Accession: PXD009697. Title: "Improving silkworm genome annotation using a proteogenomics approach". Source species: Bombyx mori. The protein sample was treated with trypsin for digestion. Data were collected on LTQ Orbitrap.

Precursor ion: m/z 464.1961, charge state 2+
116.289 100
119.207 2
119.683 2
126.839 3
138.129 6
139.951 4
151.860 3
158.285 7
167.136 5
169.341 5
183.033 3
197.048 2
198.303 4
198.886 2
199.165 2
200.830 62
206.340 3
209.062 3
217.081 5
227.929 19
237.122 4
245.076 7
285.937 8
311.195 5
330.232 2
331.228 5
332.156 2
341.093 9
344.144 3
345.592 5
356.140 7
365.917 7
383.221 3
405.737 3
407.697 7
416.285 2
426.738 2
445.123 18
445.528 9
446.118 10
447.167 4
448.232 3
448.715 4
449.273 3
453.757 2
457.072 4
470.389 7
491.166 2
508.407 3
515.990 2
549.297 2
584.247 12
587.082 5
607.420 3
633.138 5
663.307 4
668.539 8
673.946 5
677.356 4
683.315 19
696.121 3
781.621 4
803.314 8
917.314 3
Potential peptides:
1) DEVDYMR: low, 60%
2) something unlisted: low, 40%
Measured neutral mass: 926.378 Da
Peak labels:
- y5, 683.32
- y4, 584.25
- b2, 245.08
- a2, 217.08
- b3, 344.14